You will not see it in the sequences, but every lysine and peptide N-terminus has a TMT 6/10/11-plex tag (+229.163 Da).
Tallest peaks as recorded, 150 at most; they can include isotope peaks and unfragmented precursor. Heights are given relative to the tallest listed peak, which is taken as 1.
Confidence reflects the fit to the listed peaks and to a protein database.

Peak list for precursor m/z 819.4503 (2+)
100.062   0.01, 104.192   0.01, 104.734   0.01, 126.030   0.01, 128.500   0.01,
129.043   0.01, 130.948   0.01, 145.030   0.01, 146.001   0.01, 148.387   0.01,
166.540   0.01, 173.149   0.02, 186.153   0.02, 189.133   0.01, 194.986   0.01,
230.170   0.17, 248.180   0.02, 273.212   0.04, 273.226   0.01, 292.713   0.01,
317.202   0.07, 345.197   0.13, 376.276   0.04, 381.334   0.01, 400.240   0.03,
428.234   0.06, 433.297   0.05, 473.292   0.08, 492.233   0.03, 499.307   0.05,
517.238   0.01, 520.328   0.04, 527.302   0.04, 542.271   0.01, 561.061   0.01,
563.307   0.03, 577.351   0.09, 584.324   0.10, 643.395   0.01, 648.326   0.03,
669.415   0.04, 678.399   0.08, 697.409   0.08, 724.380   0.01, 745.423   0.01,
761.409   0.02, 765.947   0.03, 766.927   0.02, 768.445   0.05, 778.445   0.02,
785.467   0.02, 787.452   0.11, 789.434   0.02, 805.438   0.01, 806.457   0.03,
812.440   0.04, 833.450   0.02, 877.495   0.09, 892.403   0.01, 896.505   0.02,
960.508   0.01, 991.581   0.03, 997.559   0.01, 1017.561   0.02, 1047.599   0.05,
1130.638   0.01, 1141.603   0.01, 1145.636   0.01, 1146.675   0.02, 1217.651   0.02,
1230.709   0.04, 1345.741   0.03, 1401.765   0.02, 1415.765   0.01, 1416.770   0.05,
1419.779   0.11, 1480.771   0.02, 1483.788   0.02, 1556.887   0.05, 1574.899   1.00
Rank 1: DM(ox)VGIAQTGSGK
Confidence: confident
Alternatives: none in contention
Mods: oxidation on M2; Formula: C63[13C]8H122N16[15N]2O23S; Share of listed intensity explained: 41%; Backbone bonds with an ion: 11 of 11; Neutral mass: 1636.886 Da
Peak labels:
230.170	whole tag
345.197	b1
787.452	prec-CH4SO++
584.324	b4-CH4SO
577.351	y4
877.495	y7
678.399	y5
697.409	b5-CH4SO
317.202	a1
428.234	b2-CH4SO
433.297	y2
768.445	b6-CH4SO
1047.599	y9
527.302	b3-CH4SO
520.328	y3
376.276	y1
806.457	y6
648.326	b4
563.307	a3
492.233	b2
896.505	b7-CH4SO
789.434	y6-NH3
1146.675	y10
761.409	b5
960.508	b7
997.559	b8-CH4SO
1141.603	b10-CH4SO

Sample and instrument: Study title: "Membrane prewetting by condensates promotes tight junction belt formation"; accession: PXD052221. Material from Canis lupus familiaris was analysed. The protease used was trypsin. Mass spectrometer used: Orbitrap Fusion Lumos.